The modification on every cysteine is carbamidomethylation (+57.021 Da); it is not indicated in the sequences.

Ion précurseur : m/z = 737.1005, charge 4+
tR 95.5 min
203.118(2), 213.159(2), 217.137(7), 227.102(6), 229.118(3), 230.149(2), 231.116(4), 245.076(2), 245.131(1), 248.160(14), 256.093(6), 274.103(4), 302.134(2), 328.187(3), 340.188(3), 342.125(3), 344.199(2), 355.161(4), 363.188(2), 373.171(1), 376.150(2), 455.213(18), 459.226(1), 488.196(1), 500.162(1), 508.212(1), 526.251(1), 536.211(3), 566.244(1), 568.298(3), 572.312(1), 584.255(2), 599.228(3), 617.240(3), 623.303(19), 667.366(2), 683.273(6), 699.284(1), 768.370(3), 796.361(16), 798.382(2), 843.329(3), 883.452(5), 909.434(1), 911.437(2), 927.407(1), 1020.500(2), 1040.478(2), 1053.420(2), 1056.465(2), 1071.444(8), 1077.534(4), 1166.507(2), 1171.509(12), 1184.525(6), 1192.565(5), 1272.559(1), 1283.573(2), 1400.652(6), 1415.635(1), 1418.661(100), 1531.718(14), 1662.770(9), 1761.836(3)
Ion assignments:
internal LV	213.159
internal MI-28	217.137
internal EP	227.102
internal LD	229.118
y2-18	230.149
internal VM	231.116
internal DE	245.076
internal MI	245.131
y2	248.160
b3-18	256.093
b3	274.103
internal SVD	302.134
internal DLV	328.187
internal PEL	340.188
internal LVM	344.199
b4-18	355.161
y3	363.188
b4	373.171
internal PYD	376.150
internal PELD	455.213
internal DLVM	459.226
b5	488.196
y4	526.251
internal PEDGH	536.211
internal PELDL	568.298
b6-18	599.228
b6	617.240
y5	623.303
internal PELDLV	667.366
internal PEDGHF	683.273
b8	843.329
y7	883.452
y8	1020.500
b10-18	1053.420
b10	1071.444
y9	1077.534
b11-18	1166.507
b11	1184.525
y10	1192.565
y12-18	1400.652
y12	1418.661
y13	1531.718
y14	1662.770
y15	1761.836
Top candidate: DASVDEPELDLVMIPEDGHFLPYDTK (prob. 0.99)
Calculated monoisotopic mass: 2944.3688 Da | Bonds covered: 18 of 25 | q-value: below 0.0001 | Protein: Pru domain-containing protein (SMACR_05728, A0A8S8ZEJ6) | Protein positions: 51-76 | Neutral mass: 2944.373 Da

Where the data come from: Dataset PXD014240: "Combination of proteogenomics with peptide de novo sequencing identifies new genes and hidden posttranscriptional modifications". Sampled organism(s): Sordaria macrospora. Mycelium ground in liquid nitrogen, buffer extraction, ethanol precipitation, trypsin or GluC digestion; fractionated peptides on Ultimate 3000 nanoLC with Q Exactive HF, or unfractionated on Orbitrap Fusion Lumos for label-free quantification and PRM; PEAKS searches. Sample details: strain: R19027 (wild type); genotype: wild type; genome: PRJNA391581; material: mycelium; time: 7 days; medium: BMM liquid medium; method: trypsin digestion, pH 8. Digestion of the proteins employed trypsin.